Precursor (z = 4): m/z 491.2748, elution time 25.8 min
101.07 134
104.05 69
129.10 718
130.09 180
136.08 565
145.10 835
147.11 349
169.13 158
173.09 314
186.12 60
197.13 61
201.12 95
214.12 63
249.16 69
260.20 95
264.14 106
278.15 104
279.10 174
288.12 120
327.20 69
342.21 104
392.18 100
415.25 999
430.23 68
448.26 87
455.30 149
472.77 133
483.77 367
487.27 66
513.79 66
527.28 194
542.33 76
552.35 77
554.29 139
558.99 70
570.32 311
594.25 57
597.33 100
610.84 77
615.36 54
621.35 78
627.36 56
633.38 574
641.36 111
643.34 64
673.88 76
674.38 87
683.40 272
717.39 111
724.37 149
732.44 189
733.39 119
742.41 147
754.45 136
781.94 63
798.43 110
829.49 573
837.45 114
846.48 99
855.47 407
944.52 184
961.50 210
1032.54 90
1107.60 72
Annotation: [(147.11, "y1"), (278.15, "y2"), (448.26, "y4"), (633.38, "y6"), (732.44, "y7"), (829.49, "y8"), (415.25, "y8++"), (944.52, "y9"), (472.77, "y9++"), (1107.60, "y10"), (554.29, "y10++"), (610.84, "y11++"), (717.39, "y14++"), (558.99, "y16+++"), (597.33, "y17+++"), (173.09, "b2"), (288.12, "b3"), (643.34, "b7"), (742.41, "b8"), (129.10, "y1-H2O"), (130.09, "y1-NH3"), (145.10, "a2"), (169.13, "int(PV-CO)"), (186.12, "int(KG)"), (197.13, "int(PV)"), (214.12, "int(GGV)"), (279.10, "int(YD)"), (327.20, "int(GGVL)"), (342.21, "int(KGGV)"), (392.18, "int(LYD)"), (552.35, "int(PVGKAV)"), (104.05, "Imm-M"), (136.08, "Imm-Y")]
ID: TADLKGGVLYDPVGKAVMK
Posterior probability: 0.99
Other contenders: none found
Mods: none
Formula: C88H148N22O26S
Mass error: +2.3 ppm
Bond coverage: 13 of 18
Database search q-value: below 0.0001
Residues the ladder does not order: T1-A2, L4-K5, G14-K15, A16-V17

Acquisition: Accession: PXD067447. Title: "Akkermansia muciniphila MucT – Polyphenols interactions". The sample under study is from Akkermansia muciniphila ATCC BAA-835. The sample: strain: MucT (ATCC BAA-835); material: cells; medium: basal medium; treatment: vehicle control; time: 12 h. Digestion protease: trypsin. Measured on Orbitrap Exploris 480 (HCD).